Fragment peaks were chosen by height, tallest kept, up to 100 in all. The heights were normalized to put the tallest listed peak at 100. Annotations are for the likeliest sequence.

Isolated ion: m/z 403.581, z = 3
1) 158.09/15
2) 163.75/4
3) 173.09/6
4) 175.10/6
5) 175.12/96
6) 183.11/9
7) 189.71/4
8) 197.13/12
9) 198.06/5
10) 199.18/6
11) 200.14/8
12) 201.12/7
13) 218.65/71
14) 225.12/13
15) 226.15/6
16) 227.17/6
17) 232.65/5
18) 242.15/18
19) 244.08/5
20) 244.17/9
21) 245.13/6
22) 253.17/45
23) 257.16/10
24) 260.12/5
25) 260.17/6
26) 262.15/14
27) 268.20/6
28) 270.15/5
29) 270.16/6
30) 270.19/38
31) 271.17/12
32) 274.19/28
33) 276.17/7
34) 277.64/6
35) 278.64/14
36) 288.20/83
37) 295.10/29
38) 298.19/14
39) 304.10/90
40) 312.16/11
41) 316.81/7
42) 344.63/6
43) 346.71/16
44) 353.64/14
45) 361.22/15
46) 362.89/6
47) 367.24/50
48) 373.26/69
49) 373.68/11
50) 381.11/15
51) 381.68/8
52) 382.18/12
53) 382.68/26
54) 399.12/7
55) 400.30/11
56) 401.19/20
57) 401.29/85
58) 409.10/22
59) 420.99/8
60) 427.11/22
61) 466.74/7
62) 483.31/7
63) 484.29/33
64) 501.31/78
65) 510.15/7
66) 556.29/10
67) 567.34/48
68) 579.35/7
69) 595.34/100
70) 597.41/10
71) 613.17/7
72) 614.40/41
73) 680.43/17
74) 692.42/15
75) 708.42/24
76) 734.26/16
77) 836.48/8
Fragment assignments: 175.12: y(1) +R; 274.19: y(2) +V; 373.26: y(3) +V; 501.31: y(4) +Q; 614.40: y(5) +L; 270.19: b(2) +LR; 367.24: b(3) +P; 232.65: b(4)++ +P; 595.34: b(5) +M; 708.42: b(6) +L; 836.48: b(7) +Q; 158.09: y(1)-NH3; 257.16: y(2)-NH3; 483.31: y(4)-H2O; 484.29: y(4)-NH3; 253.17: b(2)-NH3; 567.34: a(5); 680.43: a(6)
Candidate: LRPPMLQVVR (0.99)
Elemental formula: C54H97N17O12S
Monoisotopic mass: 1207.7223 Da
Share of listed intensity explained: 44%
Backbone bonds with an ion: 8 of 9
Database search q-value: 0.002

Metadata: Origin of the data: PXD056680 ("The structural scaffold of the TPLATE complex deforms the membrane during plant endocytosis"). The analysed material came from Arabidopsis thaliana. Digestion of the proteins employed trypsin.